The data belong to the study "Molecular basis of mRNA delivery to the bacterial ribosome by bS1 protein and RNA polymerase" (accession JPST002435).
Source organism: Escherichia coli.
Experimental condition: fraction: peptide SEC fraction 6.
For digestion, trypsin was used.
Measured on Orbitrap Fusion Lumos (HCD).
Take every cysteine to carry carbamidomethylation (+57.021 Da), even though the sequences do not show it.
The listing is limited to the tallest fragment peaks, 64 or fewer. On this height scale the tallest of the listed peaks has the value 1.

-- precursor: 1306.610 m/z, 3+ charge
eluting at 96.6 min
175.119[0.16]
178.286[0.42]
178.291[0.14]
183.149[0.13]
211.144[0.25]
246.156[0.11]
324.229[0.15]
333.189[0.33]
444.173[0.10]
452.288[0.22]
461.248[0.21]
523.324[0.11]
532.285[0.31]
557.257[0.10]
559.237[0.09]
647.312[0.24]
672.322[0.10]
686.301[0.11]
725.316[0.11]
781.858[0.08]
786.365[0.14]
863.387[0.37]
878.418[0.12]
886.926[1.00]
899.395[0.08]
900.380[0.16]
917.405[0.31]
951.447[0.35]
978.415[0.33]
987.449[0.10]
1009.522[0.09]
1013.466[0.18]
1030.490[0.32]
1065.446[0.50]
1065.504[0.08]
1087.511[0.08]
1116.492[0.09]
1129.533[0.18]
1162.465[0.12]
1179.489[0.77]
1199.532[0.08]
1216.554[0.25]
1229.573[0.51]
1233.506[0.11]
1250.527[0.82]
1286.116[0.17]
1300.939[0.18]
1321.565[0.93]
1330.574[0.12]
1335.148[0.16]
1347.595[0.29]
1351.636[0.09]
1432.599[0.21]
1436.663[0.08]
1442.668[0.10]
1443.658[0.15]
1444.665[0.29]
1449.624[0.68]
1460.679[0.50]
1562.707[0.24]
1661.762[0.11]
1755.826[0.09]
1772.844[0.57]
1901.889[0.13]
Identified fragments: y1 175.119; internal PL-CO 183.149; internal PL 211.144; y2 246.156; internal PLL 324.229; y3 333.189; internal GE[Methyl]QD 444.173; internal PLLQ 452.288; y4 461.248; internal PLLQA 523.324; y5 532.285; b5 559.237; y6 647.312; b6 672.322; y14 2+ 725.316; y15 2+ 781.858; b7 786.365; y8 863.387; y17-NH3 2+ 878.418; y17 2+ 886.926; b8-H2O 899.395; b8-NH3 900.380; b8 917.405; y18 2+ 951.447; y9 978.415; b9-NH3 1013.466; b9 1030.490; y10 1065.446; y20 2+ 1065.504; b10 1087.511; y21 2+ 1129.533; y11-NH3 1162.465; y11 1179.489; b11-NH3 1199.532; b11 1216.554; y23 2+ 1229.573; y12-NH3 1233.506; y12 1250.527; y24 2+ 1286.116; precursor-NH3 3+ 1300.939; y13 1321.565; b12-NH3 1330.574; b12 1347.595; y25 2+ 1351.636; y14-NH3 1432.599; b13-H2O 1442.668; b13-NH3 1443.658; y27 2+ 1444.665; y14 1449.624; b13 1460.679; y15 1562.707; y17-NH3 1755.826; y17 1772.844; y18 1901.889
ID: LSNDELNMLGEMIGE[Methyl]QDIEPLLQAANSDSEDAQSAR (prob. 0.85)
Modified residues: methylation on E15 | Molecular formula: C160H261N45O65S2 | Calculated mass: 3916.7943 Da | Cleavages seen: 27 of 35 | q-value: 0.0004 | Protein: RNA polymerase-associated protein RapA (rapA, P60241) | Protein positions: 365-400 | Species: Escherichia coli | Observed mass: 3916.808 Da